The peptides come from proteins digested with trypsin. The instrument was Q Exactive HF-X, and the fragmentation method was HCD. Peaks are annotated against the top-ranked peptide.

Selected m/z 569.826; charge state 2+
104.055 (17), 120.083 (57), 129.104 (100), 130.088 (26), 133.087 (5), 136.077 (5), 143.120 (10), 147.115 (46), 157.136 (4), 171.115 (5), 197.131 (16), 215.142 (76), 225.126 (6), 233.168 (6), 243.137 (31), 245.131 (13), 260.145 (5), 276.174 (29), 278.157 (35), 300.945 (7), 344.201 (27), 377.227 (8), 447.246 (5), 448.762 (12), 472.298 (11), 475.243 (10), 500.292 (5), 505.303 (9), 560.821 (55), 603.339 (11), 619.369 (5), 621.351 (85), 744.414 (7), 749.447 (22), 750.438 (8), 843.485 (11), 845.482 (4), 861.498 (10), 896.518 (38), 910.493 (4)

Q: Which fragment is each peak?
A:
- 104.055: immonium M
- 120.083: immonium F
- 129.104: y1-H2O+
- 130.088: y1-NH3+
- 147.115: y1+
- 215.142: a2+
- 225.126: b2-H2O+
- 243.137: b2+
- 245.131: internal-PF
- 260.145: y2-H2O+
- 276.174: internal-FK
- 278.157: y2+
- 344.201: internal-PFV
- 377.227: y3+
- 448.762: y7++
- 472.298: internal-KPFV
- 475.243: internal-PFVM
- 500.292: b4-H2O+
- 505.303: y8++
- 560.821: prec-H2O++
- 621.351: y5+
- 744.414: b6-H2O+
- 749.447: y6+
- 843.485: b7-H2O+
- 861.498: b7+
- 896.518: y7+

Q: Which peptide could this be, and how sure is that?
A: ELFKPFVMK
Estimated confidence: almost certain

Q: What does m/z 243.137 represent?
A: The annotation at m/z 243.137 is b2+, which stands for the first 2 residues (EL), charge 1+.